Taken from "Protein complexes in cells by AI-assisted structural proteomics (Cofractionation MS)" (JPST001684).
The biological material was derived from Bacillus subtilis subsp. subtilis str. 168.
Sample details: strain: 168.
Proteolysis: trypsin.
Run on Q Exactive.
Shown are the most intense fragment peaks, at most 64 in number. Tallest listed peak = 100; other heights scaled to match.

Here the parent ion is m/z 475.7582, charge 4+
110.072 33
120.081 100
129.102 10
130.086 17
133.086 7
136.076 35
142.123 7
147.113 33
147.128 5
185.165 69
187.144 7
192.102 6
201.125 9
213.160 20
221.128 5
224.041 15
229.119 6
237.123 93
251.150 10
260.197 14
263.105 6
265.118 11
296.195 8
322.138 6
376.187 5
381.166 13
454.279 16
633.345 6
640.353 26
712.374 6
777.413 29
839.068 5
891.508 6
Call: VITYGTFDLLHWGHIK [almost certain]
Mods: none
Error: -0.3 ppm
Intensity explained: 90%
Cleavages seen: 8 of 15
Source protein: Glycerol-3-phosphate cytidylyltransferase (tagD, P27623)
Residues: 4-19
Measured neutral mass: 1899.004 Da
Order taken from the database: V1-I2, T3-Y4, G5-T6, F7-L10, G13-H14
Peak assignments:
immonium H 110.072
immonium F 120.081
y1-H2O 129.102
y1-NH3 130.086
immonium Y 136.076
y1 147.113
a2 185.165
int. DL-CO 201.125
b2 213.160
int. DL 229.119
int. TY-CO 237.123
int. LH 251.150
y2 260.197
int. FD 263.105
int. TY 265.118
b3-H2O 296.195
int. TYG 322.138
int. FDL 376.187
int. HWG 381.166
y4 454.279
y10++ 633.345
y5 640.353
y12++ 712.374
y6 777.413